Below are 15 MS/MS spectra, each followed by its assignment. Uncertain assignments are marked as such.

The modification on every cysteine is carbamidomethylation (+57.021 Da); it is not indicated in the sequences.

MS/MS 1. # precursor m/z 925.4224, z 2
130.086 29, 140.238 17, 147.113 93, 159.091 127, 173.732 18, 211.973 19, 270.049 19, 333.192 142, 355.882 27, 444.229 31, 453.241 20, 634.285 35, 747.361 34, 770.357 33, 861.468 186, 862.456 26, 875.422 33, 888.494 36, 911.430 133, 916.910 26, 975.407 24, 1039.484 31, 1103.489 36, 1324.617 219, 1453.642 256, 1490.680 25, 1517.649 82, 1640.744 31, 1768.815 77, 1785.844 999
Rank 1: RM[Oxidation]GAEVEADQLGDEWK, probability 0.90
Marked peaks:
130.086: y1-NH3
147.113: y1
159.091: imm W
333.192: y2
444.229: y3-H2O
634.285: y5
747.361: y6
875.422: y7
916.910: parent-NH3++
975.407: b9
1039.484: b10-CH4SO
1103.489: b10
1324.617: b13-CH4SO
1517.649: b14

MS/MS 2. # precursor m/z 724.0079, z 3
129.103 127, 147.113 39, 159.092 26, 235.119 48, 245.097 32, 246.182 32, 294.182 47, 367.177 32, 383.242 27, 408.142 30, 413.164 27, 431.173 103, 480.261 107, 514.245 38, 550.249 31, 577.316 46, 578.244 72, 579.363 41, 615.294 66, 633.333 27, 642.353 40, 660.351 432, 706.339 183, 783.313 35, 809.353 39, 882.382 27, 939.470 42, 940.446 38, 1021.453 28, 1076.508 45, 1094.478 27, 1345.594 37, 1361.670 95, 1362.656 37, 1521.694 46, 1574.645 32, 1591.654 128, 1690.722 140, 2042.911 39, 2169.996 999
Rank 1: KYEDICPSTHNMDVPHVK, probability 0.99
Marked peaks:
129.103: y1-H2O
147.113: y1
246.182: y2
383.242: y3
408.142: int YED
579.363: y5
809.353: b6
939.470: y8
1021.453: y17++
1094.478: b9
1345.594: b11
1361.670: y12
1521.694: y13
1574.645: b13-NH3
1591.654: b13
1690.722: b14

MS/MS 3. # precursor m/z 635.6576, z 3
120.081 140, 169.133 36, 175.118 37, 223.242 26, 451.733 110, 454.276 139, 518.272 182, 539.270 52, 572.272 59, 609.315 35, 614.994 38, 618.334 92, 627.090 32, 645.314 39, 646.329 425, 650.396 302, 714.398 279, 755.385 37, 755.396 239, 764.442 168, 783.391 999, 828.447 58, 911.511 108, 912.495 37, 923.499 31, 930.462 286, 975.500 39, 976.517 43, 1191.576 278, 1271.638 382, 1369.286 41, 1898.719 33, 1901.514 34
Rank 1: DRFGGLHFFNPVPVM[Oxidation]R, probability 0.90
Marked peaks:
120.081: imm F
175.118: y1
454.276: y4-CH4SO
518.272: y4
539.270: b9++
618.334: a6
646.329: b6
650.396: y6-CH4SO
714.398: y6
755.396: a7
764.442: y7-CH4SO
783.391: b7
828.447: y7
911.511: y8-CH4SO
930.462: b8
975.500: y8
1191.576: b10

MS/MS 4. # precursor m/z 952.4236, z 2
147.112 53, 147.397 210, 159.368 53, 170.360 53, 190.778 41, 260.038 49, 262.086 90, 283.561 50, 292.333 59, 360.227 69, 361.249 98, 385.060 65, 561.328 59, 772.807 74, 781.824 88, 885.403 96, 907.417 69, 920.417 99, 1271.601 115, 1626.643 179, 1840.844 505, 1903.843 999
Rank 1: M[Oxidation]NFSHGSHEYHAETIK, probability 0.90
Marked peaks:
147.112: y1
262.086: b2
361.249: y3
561.328: y5
1271.601: y11
1626.643: b14-H2O
1903.843: parent

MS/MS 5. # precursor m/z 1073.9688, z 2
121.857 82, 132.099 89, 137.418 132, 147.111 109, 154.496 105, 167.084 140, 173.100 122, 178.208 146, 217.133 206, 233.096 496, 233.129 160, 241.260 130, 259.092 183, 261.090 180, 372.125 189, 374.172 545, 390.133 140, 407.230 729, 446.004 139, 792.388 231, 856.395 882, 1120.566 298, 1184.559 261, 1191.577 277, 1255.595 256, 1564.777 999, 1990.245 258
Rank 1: EMEEPFEASQIGSSAM[Oxidation]PYK, probability 0.90
Marked peaks:
147.111: y1
233.096: a2
259.092: int EE
261.090: b2
372.125: b3-H2O
374.172: int EPF
390.133: b3
407.230: y3
792.388: y8-CH4SO
856.395: y8
1120.566: y11-CH4SO
1184.559: y11
1255.595: y12

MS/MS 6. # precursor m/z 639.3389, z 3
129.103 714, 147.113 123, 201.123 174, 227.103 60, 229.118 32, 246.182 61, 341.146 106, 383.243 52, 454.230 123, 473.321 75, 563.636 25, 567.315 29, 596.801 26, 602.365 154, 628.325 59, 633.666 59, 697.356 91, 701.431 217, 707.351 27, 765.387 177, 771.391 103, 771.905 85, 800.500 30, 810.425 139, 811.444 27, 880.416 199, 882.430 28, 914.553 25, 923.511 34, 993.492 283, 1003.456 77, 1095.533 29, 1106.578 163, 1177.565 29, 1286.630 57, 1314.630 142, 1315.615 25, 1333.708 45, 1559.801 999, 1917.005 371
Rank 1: DLKPENLLLDHNMHVK, probability 0.99
Marked peaks:
129.103: y1-H2O
147.113: y1
201.123: a2
227.103: int PE
229.118: b2
246.182: y2
341.146: int PEN
383.243: y3
454.230: int PENL
567.315: b10-H2O++
628.325: y5
633.666: parent-NH3+++
697.356: b6
765.387: y6
771.391: y13-H2O++
771.905: y13-NH3++
810.425: b7
880.416: y7
923.511: b8
993.492: y8
1106.578: y9
1333.708: y11
1559.801: y13

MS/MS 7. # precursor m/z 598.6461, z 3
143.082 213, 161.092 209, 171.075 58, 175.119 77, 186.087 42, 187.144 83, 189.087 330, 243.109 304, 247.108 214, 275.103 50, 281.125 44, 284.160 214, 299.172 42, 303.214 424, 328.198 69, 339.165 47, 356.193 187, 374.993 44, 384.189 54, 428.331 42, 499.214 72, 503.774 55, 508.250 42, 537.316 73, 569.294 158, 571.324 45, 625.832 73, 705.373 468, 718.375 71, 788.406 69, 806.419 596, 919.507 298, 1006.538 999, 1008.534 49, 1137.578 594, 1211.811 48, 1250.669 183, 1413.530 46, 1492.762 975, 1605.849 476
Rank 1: STIGGQIMSLTGMVDKR, probability 0.99
Marked peaks:
161.092: a2
171.075: b2-H2O
175.119: y1
186.087: int GQ
189.087: b2
243.109: int GGQ
284.160: b3-H2O
299.172: int GQI
303.214: y2
356.193: int IGGQ
503.774: y9++
569.294: y10++
625.832: y11++
705.373: y6
718.375: y13++
788.406: b8
806.419: y7
919.507: y8
1006.538: y9
1137.578: y10
1250.669: y11
1492.762: y14
1605.849: y15

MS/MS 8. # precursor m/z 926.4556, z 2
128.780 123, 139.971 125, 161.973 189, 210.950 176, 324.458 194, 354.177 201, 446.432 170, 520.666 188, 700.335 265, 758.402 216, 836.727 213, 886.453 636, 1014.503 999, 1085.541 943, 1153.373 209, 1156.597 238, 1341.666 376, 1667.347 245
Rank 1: LNDPAGGAAAGAGAGAGAGAGAAR, probability 0.90
Marked peaks:
354.177: int PAGGA
758.402: y10
886.453: y12
1014.503: y14
1085.541: y15
1156.597: y16
1341.666: y19

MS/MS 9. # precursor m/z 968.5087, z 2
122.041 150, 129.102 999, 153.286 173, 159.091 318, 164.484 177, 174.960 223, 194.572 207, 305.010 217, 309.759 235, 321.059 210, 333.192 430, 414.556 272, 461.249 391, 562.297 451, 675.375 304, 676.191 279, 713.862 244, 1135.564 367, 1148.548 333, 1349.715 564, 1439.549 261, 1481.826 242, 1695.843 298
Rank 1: KLETDLTSEMLLTGAWK, probability 0.90
Marked peaks:
129.102: y1-H2O
159.091: imm W
333.192: y2
461.249: y4
562.297: y5
675.375: y6
1135.564: y10
1148.548: b10
1349.715: y12

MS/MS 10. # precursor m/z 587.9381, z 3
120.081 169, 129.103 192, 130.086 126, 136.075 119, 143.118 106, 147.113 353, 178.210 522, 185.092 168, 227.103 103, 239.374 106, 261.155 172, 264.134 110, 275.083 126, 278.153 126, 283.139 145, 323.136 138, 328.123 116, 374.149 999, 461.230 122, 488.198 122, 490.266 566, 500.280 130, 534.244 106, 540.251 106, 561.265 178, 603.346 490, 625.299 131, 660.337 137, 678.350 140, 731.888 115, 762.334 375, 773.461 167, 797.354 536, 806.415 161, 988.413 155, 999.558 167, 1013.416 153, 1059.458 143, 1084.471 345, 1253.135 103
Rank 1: QYSTVVADTGDFEAMK, probability 0.90
Marked peaks:
120.081: imm F
129.103: y1-H2O
130.086: y1-NH3
136.075: imm Y
147.113: y1
264.134: a2
278.153: y2
561.265: b5-H2O
625.299: y5
660.337: b6-H2O
678.350: b6
797.354: y7
1013.416: y9
1084.471: y10

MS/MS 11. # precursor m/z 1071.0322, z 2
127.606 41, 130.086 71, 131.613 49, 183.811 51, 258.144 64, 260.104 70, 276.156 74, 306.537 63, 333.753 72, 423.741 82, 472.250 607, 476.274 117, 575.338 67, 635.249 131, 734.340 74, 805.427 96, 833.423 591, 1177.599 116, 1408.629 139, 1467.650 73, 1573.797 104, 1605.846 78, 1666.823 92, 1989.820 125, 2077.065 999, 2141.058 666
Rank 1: VRTDPTYPAGFM[Oxidation]DVVSIEK, probability 0.90
Marked peaks:
130.086: y1-NH3
258.144: y2-H2O
276.156: y2
472.250: b4
476.274: y4
575.338: y5
635.249: int PAGFM[Oxidation]D
734.340: b13++
805.427: a7
833.423: b7
1467.650: b13
2141.058: parent

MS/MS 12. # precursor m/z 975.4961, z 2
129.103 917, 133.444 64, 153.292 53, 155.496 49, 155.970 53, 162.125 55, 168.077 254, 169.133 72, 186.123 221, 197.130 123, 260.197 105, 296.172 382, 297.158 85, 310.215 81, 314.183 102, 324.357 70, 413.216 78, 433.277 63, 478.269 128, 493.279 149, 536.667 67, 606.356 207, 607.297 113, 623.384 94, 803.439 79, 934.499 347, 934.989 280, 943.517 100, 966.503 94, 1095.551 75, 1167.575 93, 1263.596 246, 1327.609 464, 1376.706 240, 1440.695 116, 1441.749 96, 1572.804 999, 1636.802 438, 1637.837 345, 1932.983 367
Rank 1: QGKPVICATQM[Oxidation]LESMIK, probability 0.90
Marked peaks:
129.103: y1-H2O
168.077: b2-H2O
260.197: y2
296.172: b3-H2O
297.158: b3-NH3
310.215: int PVI
314.183: b3
478.269: y4
493.279: b5-NH3
606.356: b6-NH3
607.297: b11-NH3++
623.384: b6
803.439: y7-CH4SO
966.503: parent-H2O++
1167.575: y10
1327.609: y11
1440.695: y12
1572.804: y14-CH4SO
1636.802: y14

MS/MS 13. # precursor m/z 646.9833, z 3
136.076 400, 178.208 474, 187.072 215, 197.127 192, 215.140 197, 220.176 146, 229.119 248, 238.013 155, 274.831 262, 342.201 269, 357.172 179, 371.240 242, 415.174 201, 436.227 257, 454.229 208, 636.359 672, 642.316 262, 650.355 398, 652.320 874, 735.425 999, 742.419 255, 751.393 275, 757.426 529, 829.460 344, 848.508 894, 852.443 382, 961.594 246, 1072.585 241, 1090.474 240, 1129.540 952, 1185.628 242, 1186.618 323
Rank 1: DAVELNPANYTVWQYR, probability 0.90
Marked peaks:
136.076: imm Y
187.072: b2
342.201: int VEL
415.174: b4
454.229: int ELNP
642.316: b6
652.320: y4
751.393: y5
852.443: y6
1129.540: y8

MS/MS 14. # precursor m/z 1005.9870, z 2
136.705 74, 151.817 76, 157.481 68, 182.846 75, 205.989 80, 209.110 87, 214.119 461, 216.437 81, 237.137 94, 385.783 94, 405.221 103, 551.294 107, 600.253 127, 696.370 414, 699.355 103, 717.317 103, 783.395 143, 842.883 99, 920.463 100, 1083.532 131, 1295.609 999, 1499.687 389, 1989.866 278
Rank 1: VNLGQGFPDYHSPDHVTK, probability 0.90
Marked peaks:
214.119: b2
237.137: int HV
551.294: b6-H2O
696.370: y6
699.355: b7-NH3
783.395: y7
842.883: y15++
920.463: y8
1083.532: y9
1295.609: y11
1499.687: y13

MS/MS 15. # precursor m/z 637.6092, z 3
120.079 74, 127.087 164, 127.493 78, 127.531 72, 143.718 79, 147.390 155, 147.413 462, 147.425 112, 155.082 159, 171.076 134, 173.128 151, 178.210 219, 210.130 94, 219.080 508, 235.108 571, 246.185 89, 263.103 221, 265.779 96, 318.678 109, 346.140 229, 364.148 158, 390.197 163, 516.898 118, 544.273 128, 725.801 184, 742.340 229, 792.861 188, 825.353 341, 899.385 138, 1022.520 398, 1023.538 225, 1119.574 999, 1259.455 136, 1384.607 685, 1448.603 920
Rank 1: DFTVSAM[Oxidation]HGDMDQRER, probability 0.35 / DFTVSAMHGDM[Oxidation]DQRER, probability 0.20
Marked peaks for the leading candidate:
120.079: imm F
235.108: a2
263.103: b2
346.140: b3-H2O
364.148: b3
1384.607: y12-CH4SO
1448.603: y12

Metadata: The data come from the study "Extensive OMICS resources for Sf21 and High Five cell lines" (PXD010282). Species in the dataset: Spodoptera frugiperda and Trichoplusia ni. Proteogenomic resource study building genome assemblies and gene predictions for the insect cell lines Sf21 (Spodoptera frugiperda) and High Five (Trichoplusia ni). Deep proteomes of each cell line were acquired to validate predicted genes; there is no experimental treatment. Digestion was done with trypsin. Charge deconvolution was applied to those fragments whose charge was readable.